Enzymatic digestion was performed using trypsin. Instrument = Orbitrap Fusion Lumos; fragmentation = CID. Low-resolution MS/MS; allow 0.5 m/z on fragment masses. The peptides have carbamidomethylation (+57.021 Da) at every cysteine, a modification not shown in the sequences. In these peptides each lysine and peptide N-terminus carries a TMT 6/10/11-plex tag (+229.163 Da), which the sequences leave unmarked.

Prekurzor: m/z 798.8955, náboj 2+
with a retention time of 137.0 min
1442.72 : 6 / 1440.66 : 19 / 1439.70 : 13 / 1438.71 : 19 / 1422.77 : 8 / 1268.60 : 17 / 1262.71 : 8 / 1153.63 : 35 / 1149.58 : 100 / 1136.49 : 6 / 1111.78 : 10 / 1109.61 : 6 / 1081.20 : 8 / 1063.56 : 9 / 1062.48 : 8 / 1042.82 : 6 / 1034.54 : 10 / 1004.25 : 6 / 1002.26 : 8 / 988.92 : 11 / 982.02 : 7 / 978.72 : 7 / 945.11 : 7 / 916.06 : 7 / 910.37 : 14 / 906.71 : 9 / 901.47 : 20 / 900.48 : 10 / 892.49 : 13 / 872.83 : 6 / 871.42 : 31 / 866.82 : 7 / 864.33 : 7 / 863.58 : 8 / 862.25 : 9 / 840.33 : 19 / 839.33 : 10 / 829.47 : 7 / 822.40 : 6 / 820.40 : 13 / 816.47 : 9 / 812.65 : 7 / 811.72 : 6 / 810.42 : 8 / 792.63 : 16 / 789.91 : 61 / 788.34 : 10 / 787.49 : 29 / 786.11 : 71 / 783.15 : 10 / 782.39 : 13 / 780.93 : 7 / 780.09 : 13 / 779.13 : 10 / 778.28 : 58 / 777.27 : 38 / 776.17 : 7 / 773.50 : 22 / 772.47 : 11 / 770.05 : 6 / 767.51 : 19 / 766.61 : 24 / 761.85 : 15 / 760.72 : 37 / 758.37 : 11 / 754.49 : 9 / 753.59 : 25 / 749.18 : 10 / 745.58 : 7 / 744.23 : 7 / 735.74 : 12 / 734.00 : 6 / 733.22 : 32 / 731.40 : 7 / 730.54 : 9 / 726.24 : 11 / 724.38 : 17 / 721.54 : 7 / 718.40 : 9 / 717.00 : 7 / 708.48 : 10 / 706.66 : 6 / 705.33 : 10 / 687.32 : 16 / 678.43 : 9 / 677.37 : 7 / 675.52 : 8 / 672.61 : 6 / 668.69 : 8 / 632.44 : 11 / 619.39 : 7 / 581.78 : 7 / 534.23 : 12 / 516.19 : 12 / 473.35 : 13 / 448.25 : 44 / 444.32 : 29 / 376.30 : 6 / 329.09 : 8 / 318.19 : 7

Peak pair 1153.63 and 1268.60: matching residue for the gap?
Gap: 114.97 | Match: aspartate (D) | Residue mass: 115.03

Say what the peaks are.
318.19 is y(2)-NH3; 444.32 is b(2); 448.25 is y(3); 687.32 is b(4); 726.24 is y(5); 758.37 is b(5); 789.91 is precursor-H2O 2+; 822.40 is y(6)-NH3; 839.33 is y(6); 871.42 is b(6); 892.49 is y(7)-H2O; 910.37 is y(7); 1034.54 is b(7); 1136.49 is y(9)-NH3; 1149.58 is b(8); 1153.63 is y(9); 1262.71 is b(9); 1268.60 is y(10); 1422.77 is b(10)

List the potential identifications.
VDNEAIYDICR, confident, 99%